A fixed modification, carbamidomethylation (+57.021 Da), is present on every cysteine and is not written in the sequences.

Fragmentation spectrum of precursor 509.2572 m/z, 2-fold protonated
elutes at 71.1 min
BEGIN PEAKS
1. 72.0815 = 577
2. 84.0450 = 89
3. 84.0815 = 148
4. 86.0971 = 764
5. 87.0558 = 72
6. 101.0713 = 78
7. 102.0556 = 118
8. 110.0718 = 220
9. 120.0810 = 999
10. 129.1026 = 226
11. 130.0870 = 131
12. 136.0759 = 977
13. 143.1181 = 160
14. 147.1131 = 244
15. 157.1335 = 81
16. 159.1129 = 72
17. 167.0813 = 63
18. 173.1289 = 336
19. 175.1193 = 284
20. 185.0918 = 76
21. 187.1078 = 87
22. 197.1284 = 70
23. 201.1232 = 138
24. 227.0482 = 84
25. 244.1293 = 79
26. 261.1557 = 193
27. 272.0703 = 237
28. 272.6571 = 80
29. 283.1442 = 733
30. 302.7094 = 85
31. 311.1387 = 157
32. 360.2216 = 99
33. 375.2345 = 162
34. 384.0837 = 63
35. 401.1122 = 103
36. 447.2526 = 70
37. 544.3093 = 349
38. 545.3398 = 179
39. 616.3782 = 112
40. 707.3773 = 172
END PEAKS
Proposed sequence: FYYPSVNK
Chance of being right: 0.99
Competing matches: n/a
Modified residues: none | Theoretical neutral mass: 1016.4967 Da | Mass error: +3.1 ppm | Cleavages seen: 6 of 7 | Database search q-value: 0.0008 | Species: Caenorhabditis elegans | Order not fixed by the main ion series: F1-Y2
Peak identities:
147.1131,y1
261.1557,y2
360.2216,y3
447.2526,y4
544.3093,y5
272.6571,y5²⁺
707.3773,y6
311.1387,b2
129.1026,y1-H2O
130.0870,y1-NH3
244.1293,y2-NH3
283.1442,a2
159.1129,internal SV-CO
167.0813,internal PS-H2O
185.0918,internal PS
187.1078,internal SV
72.0815,imm. V
84.0815,imm. K-NH3
87.0558,imm. N
120.0810,imm. F
136.0759,imm. Y

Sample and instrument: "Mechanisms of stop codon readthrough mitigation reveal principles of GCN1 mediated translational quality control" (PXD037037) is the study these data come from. The study covers Caenorhabditis elegans and Homo sapiens. The proteins were cleaved with trypsin. MS/MS on Q Exactive HF, fragmentation by HCD.